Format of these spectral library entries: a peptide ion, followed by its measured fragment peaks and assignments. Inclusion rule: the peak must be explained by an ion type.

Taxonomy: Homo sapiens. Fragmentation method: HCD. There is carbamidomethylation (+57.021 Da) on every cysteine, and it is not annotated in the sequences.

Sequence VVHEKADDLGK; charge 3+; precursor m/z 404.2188
* 110.07 -> 0.56 <immonium H>
* 129.10 -> 0.91 <y1-H2O+>
* 130.09 -> 0.12 <y1-NH3+>
* 147.11 -> 0.21 <y1+>
* 171.15 -> 0.51 <a2+>
* 186.12 -> 0.26 <y2-H2O+>
* 199.14 -> 0.08 <b2+>
* 204.13 -> 0.38 <y2+>
* 317.22 -> 0.25 <y3+>
* 336.20 -> 0.06 <b3+>
* 338.17 -> 0.42 <y9+++>
* 366.18 -> 0.05 <VHE internal>
* 371.20 -> 0.20 <y10+++>
* 390.21 -> 0.09 <b7++>
* 395.20 -> 0.12 <HEK internal>
* 429.22 -> 0.05 <y8-H2O++>
* 432.24 -> 0.12 <y4+>
* 506.76 -> 1.00 <y9++>
* 547.27 -> 0.09 <y5+>
* 556.29 -> 0.33 <y10++>
* 618.31 -> 0.15 <y6+>
* 746.40 -> 0.20 <y7+>
* 875.45 -> 0.26 <y8+>
Conf.: 0.99

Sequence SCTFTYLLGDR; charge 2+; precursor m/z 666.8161
* 120.08 -> 0.32 <immonium F>
* 133.04 -> 0.05 <immonium C(cam)>
* 136.08 -> 0.15 <immonium Y>
* 158.09 -> 0.05 <y1-NH3+>
* 175.12 -> 0.48 <y1+>
* 220.08 -> 0.16 <a2+>
* 221.13 -> 0.11 <TF-CO internal>
* 231.11 -> 0.05 <TF-H2O internal>
* 248.07 -> 0.49 <b2+>
* 249.12 -> 0.09 <TF internal>
* 265.12 -> 0.05 <TY internal>
* 330.14 -> 0.06 <y3-NH3+>
* 331.11 -> 0.19 <b3-H2O+>
* 332.16 -> 0.06 <TFT-H2O internal>
* 347.17 -> 0.35 <y3+>
* 349.12 -> 0.16 <b3+>
* 350.17 -> 0.04 <TFT internal>
* 378.20 -> 0.05 <TYL internal>
* 443.23 -> 0.06 <y4-NH3+>
* 460.25 -> 0.35 <y4+>
* 534.28 -> 0.14 <y9-H2O++>
* 573.34 -> 0.37 <y5+>
* 736.40 -> 0.53 <y6+>
* 837.45 -> 0.81 <y7+>
* 966.50 -> 0.05 <y8-H2O+>
* 984.51 -> 0.68 <y8+>
* 1067.55 -> 0.07 <y9-H2O+>
* 1085.56 -> 1.00 <y9+>
Conf.: 0.99

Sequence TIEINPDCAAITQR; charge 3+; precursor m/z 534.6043
* 175.12 -> 0.36 <y1+>
* 185.09 -> 0.13 <PD-CO internal>
* 187.14 -> 0.80 <a2+>
* 197.13 -> 0.19 <b2-H2O+>
* 213.09 -> 0.21 <PD internal>
* 215.14 -> 0.52 <b2+>
* 243.13 -> 0.13 <IE internal>
* 303.18 -> 0.11 <y2+>
* 344.18 -> 0.34 <b3+>
* 373.12 -> 0.17 <PDC internal>
* 404.22 -> 0.69 <y3+>
* 516.25 -> 0.17 <y9++>
* 517.31 -> 0.71 <y4+>
* 571.31 -> 0.35 <b5+>
* 588.35 -> 1.00 <y5+>
* 641.37 -> 0.67 <y6-H2O+>
* 659.39 -> 0.60 <y6+>
* 934.44 -> 0.14 <y8+>
* 1031.50 -> 0.17 <y9+>
Conf.: 0.99

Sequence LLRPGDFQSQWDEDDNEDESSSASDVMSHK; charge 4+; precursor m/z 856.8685
* 120.08 -> 0.15 <immonium F>
* 147.11 -> 0.23 <y1+>
* 159.09 -> 0.95 <immonium W>
* 199.18 -> 0.31 <a2+>
* 216.10 -> 0.47 <QS internal>
* 217.08 -> 0.17 <ES internal>
* 225.10 -> 0.15 <SH internal>
* 227.17 -> 0.14 <b2+>
* 244.09 -> 0.23 <NE internal>
* 245.08 -> 0.44 <DE internal>
* 284.17 -> 0.30 <y2+>
* 302.11 -> 0.18 <WD internal>
* 371.20 -> 0.36 <y3+>
* 383.28 -> 0.76 <b3+>
* 464.26 -> 0.44 <b8++>
* 498.77 -> 0.18 <b9-H2O++>
* 502.24 -> 0.32 <y4+>
* 507.77 -> 0.25 <b9++>
* 545.23 -> 0.16 <PGDFQ internal>
* 601.31 -> 0.27 <y5+>
* 652.38 -> 1.00 <b6+>
* 716.34 -> 0.29 <y6+>
* 799.44 -> 0.65 <b7+>
* 803.37 -> 0.35 <y7+>
* 869.35 -> 0.15 <y16++>
* 874.41 -> 0.51 <y8+>
* 899.52 -> 0.20 <a8+>
* 927.50 -> 0.63 <b8+>
* 961.45 -> 0.39 <y9+>
* 996.53 -> 0.24 <b9-H2O+>
* 1014.54 -> 0.23 <b9+>
* 1048.48 -> 0.41 <y10+>
* 1048.90 -> 0.21 <y19++>
* 1114.61 -> 0.33 <a10+>
* 1135.50 -> 0.51 <y11+>
* 1141.95 -> 0.20 <y20++>
* 1142.59 -> 0.68 <b10+>
Conf.: 0.99

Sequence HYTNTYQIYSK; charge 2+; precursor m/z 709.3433
* 101.07 -> 0.14 <immonium Q>
* 110.07 -> 1.00 <immonium H>
* 129.10 -> 0.74 <y1-H2O+>
* 130.09 -> 0.19 <y1-NH3+>
* 136.08 -> 0.56 <immonium Y>
* 147.11 -> 0.45 <y1+>
* 216.10 -> 0.04 <TN internal>
* 234.15 -> 0.31 <y2+>
* 242.15 -> 0.05 <QI internal>
* 273.13 -> 0.51 <a2+>
* 301.13 -> 0.45 <b2+>
* 397.21 -> 0.20 <y3+>
* 510.29 -> 0.06 <y4+>
* 617.27 -> 0.11 <b5+>
* 700.34 -> 0.05 <prec-H2O++>
* 801.41 -> 0.05 <y6+>
* 880.40 -> 0.04 <a7+>
* 902.45 -> 0.05 <y7+>
* 908.39 -> 0.25 <b7+>
* 1021.46 -> 0.07 <b8+>
* 1117.54 -> 0.18 <y9+>
* 1280.62 -> 0.06 <y10+>
Conf.: 0.99